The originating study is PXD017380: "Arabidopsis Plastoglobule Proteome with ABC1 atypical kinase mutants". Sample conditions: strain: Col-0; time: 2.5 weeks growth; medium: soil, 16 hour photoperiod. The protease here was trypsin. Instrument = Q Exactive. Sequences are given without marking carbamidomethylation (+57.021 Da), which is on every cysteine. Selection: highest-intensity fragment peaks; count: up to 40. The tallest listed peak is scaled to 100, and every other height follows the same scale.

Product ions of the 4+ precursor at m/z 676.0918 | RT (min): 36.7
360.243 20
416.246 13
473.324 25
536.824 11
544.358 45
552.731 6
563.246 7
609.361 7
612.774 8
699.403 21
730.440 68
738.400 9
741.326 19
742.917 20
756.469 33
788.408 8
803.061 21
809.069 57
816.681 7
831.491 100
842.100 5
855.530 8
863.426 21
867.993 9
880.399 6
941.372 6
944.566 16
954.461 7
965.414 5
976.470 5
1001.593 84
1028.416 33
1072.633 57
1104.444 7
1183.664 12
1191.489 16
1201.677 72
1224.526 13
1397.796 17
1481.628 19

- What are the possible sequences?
  LYGNDM[Oxidation]EQHISPVEAGLTWAIGKR 0.95; or LYGNDMEQH[Oxidation]ISPVEAGLTWAIGKR 0.05
The doubt is over which residue is modified.

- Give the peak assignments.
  {"416.246": "y7²⁺", "473.324": "y4", "536.824": "y10²⁺", "544.358": "y5", "552.731": "b9²⁺", "563.246": "b5", "699.403": "y13²⁺", "730.440": "y6", "742.917": "y14²⁺", "809.069": "y22³⁺", "831.491": "y7", "863.426": "y23³⁺", "867.993": "y16²⁺", "944.566": "y8", "1001.593": "y9", "1072.633": "y10", "1104.444": "b9", "1183.664": "y11-H2O", "1201.677": "y11", "1397.796": "y13"}

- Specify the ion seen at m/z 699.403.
  The annotation at m/z 699.403 is y13²⁺, which stands for the last 13 residues (PVEAGLTWAIGKR), charge 2+.